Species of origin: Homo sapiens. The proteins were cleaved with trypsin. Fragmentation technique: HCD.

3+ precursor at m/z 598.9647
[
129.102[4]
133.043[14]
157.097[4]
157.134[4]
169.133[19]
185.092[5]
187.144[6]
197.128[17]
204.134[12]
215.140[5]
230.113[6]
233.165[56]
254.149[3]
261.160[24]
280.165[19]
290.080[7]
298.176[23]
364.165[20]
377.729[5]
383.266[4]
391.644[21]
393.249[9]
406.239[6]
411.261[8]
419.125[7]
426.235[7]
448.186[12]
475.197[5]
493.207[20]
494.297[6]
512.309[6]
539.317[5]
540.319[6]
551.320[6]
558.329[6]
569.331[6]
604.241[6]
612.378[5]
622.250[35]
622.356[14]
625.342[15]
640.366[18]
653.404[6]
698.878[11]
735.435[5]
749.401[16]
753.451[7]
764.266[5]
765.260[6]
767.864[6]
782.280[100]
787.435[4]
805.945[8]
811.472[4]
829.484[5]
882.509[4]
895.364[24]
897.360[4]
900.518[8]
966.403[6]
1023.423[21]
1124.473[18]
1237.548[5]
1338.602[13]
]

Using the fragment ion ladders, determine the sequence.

Precursor neutral mass is 1793.872 Da (m/z 598.9647, charge state 3+).

From the C-terminus, the y series, with water plus one proton (19.018) as its origin:
y2 204.134: +185.116 = a gap that fits G + K (order open)
y3 364.165: +160.031 = C(+57.02)
y4 493.207: +129.042 = E
y5 622.250: +129.043 = E
y6 782.280: +160.030 = C(+57.02)
y7 895.364: +113.084 = L/I
y8 966.403: +71.039 = A
y9 1023.423: +57.020 = G
y10 1124.473: +101.050 = T
y11 1237.548: +113.075 = L/I
y12 1338.602: +101.054 = T
From the last y ion to the whole peptide (MH+): 456.28 = residues left unassigned

b series, N-terminal residue first, counted from a proton (1.007):
b2 261.160: +260.153 = a gap that fits F + L/I (order open)
b(n) 558.329: +297.169 = residues left unassigned
b(n) 829.484: +271.155 = residues left unassigned
b(n) 900.518: +71.034 = A

Across the two ladders, b 261.160 to the complement of y 1338.602: 196.12 = a gap that fits P + V (order open)

From these steps alone: [gap 260.153][gap 196.12]TLTGALC(cam)EEC(cam)[gap 185.116]. Any L could be I.

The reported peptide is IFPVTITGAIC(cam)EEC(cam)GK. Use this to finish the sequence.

Gap 260.153 -> IF (260.152)
Gap 196.12 -> PV (196.121)
Gap 185.116 -> GK (185.116)
The whole peptide comes to 1793.869 Da, against 1793.872 measured.

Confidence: 99%
Peak identities: 129.102 (y1-H2O), 133.043 (Imm-C(cam)), 169.133 (int PV-CO), 187.144 (int TI-CO), 197.128 (int PV), 204.134 (y2), 215.140 (int TI), 230.113 (int TGA), 233.165 (a2), 261.160 (b2), 280.165 (int PVT-H2O), 290.080 (int C(cam)E), 298.176 (int PVT), 364.165 (y3), 391.644 (y6^2), 411.261 (int PVTI), 419.125 (int C(cam)EE), 448.186 (y7^2), 475.197 (y4-H2O), 493.207 (y4), 512.309 (int PVTIT), 540.319 (b5-H2O), 558.329 (b5), 569.331 (int PVTITG), 604.241 (y5-H2O), 622.250 (y5), 653.404 (b6-H2O), 764.266 (y6-H2O), 765.260 (y6-NH3), 767.864 (y14^2), 782.280 (y6), 811.472 (b8-H2O), 829.484 (b8), 882.509 (b9-H2O), 895.364 (y7), 900.518 (b9), 966.403 (y8), 1023.423 (y9), 1124.473 (y10), 1237.548 (y11), 1338.602 (y12)